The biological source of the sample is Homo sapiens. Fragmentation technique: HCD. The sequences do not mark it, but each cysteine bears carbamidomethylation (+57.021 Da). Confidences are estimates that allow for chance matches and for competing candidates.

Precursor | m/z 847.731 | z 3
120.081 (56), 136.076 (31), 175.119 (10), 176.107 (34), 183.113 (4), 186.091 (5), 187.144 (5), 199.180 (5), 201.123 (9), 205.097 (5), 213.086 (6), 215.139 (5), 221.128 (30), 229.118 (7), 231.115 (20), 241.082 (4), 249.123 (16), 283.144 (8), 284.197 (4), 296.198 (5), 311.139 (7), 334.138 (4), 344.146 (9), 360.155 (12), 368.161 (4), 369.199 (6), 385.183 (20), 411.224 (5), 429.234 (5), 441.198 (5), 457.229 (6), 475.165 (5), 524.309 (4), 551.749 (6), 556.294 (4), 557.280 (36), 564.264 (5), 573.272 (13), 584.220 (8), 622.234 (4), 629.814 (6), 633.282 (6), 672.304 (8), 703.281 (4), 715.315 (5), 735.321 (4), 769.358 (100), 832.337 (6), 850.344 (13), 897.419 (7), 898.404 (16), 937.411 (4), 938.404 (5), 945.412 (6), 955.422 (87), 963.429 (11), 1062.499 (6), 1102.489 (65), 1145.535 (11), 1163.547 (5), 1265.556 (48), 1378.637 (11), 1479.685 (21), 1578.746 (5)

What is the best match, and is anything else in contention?
FTEEDLDLVTLYFGEPDSTGHR 0.99

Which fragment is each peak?
769.358: y7; 955.422: y9; 1102.489: y10; 120.081: F immonium; 1265.556: y11; 557.280: y5; 136.076: Y immonium; 221.128: a2; 1479.685: y13; 231.115: b2-H2O; 385.183: y7++; 249.123: b2; 898.404: y8; 850.344: b7; 360.155: b3-H2O; 1378.637: y12; 1145.535: b10-H2O; 963.429: b8; 175.119: y1; 344.146: int(DLD); 201.123: int(VT); 283.144: int(YF-CO); 672.304: y6; 229.118: int(DL); 311.139: int(YF); 551.749: y10++; 832.337: b7-H2O; 945.412: b8-H2O; 369.199: y3; 457.229: int(DLDL); 1062.499: b9; 213.086: int(PD); 633.282: y11++; 1163.547: b10; 1578.746: y14; 215.139: int(TL); 187.144: int(TL-CO); 475.165: int(TEED); 205.097: int(FG); 938.404: y9-NH3; 429.234: int(DLVT); 183.113: int(VT-H2O); 937.411: y9-H2O; 368.161: int(YFG); 334.138: int(FGE); 735.321: b6; 622.234: b5

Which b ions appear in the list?
b2, b5, b6, b7, b8, b9 and b10.

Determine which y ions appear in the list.
y1, y3, y5, y6, y7, y8, y9, y10, y11, y12, y13 and y14.